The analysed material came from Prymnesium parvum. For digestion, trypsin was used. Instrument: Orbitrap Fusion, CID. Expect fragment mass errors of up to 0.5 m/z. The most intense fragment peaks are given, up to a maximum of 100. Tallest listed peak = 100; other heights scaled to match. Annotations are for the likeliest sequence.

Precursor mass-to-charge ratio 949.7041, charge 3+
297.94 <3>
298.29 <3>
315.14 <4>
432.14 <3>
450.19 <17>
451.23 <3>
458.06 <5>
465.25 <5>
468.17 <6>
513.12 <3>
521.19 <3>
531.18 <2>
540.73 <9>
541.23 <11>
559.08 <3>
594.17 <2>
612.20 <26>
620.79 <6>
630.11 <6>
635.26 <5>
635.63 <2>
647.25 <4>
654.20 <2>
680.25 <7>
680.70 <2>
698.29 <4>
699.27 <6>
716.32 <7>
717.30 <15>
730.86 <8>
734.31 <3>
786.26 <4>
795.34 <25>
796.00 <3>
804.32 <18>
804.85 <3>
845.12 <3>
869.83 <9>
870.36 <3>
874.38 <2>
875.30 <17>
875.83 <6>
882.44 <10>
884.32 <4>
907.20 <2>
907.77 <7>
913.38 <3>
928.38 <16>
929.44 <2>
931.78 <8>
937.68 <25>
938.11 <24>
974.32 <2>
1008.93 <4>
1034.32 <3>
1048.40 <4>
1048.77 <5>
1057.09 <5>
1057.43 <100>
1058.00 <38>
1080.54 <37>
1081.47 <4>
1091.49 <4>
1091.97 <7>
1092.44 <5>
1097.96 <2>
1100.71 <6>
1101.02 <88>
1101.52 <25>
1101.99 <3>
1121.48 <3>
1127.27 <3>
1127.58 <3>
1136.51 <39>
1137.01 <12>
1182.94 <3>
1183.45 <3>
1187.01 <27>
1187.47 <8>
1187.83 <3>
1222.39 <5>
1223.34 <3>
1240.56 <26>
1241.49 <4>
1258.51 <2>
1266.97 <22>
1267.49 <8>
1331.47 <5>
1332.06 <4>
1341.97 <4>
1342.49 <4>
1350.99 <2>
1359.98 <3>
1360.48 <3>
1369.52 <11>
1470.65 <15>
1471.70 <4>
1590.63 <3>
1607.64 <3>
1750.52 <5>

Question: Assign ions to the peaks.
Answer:
- 1057.43: y18(2+)
- 1101.02: y19(2+)
- 1136.51: y20(2+)
- 1080.54: y10
- 1187.01: y21(2+)
- 1240.56: y11
- 795.34: y7 or b14-18(2+)
- 1266.97: y22(2+)
- 804.32: b14(2+) or y14(2+)
- 875.30: b15-18(2+)
- 928.38: b9-18
- 1470.65: y13
- 717.30: b7-17
- 541.23: y10(2+)
- 1369.52: y12
- 882.44: y8
- 869.83: y15(2+)
- 730.86: b13-18(2+)
- 716.32: b7-18
- 1331.47: y23(2+)
- 465.25: y4
- 1008.93: y17(2+)
- 647.25: b6
- 315.14: b3
- 1241.49: y11 iso1
- 1091.49: b10-18
- 884.32: b15(2+)
- 1471.70: y13 iso1
- 734.31: b7
- 1359.98: y24(2+)

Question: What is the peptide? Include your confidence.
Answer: QGEC(cam)TASPDYMHTEC(cam)PTSC(cam)GLC(cam)SAK
Confidence: 0.99

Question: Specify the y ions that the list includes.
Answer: y4, y8, y10, y11, y12, y13, y15, y17, y18, y19, y20, y21, y22, y23 and y24.

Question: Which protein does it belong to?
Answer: ShKT domain-containing protein (AB1Y20_010548, A0AB34IRD8), residues 76 to 100.